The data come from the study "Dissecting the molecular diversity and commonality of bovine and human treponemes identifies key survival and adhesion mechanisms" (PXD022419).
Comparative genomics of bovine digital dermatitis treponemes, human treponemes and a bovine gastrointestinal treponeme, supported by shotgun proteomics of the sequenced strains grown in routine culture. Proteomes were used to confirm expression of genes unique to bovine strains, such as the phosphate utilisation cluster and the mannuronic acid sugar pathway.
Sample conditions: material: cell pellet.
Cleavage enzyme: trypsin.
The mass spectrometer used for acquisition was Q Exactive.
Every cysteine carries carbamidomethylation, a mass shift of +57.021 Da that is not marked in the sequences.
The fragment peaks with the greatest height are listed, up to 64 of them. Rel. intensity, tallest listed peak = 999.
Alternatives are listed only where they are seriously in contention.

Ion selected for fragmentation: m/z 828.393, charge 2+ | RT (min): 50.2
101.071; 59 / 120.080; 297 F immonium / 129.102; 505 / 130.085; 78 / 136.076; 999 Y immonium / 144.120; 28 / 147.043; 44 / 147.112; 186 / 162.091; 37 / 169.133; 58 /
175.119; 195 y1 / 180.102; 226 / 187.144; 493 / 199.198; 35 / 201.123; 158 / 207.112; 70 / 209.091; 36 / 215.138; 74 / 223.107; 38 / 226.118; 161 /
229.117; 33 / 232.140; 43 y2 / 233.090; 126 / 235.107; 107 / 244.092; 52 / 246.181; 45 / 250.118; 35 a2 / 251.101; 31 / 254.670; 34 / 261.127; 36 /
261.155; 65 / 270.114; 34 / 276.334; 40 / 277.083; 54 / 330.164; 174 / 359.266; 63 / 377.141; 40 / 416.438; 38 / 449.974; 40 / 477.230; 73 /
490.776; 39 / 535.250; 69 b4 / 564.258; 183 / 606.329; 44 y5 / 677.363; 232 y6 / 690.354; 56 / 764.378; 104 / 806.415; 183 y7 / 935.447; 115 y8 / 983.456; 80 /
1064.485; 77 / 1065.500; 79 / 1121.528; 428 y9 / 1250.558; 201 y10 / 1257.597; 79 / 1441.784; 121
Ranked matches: {"YNKEWEEANFLGR": "confident"}
Modified residues: none | Chemical formula: C75H106N20O23 | Theoretical neutral mass: 1654.7740 Da | Matched intensity: 40% | Cleavages seen: 8 of 12 | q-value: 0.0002 | Observed mass: 1654.771 Da | Residues whose order the peaks leave open: Y1-K3, N9-L11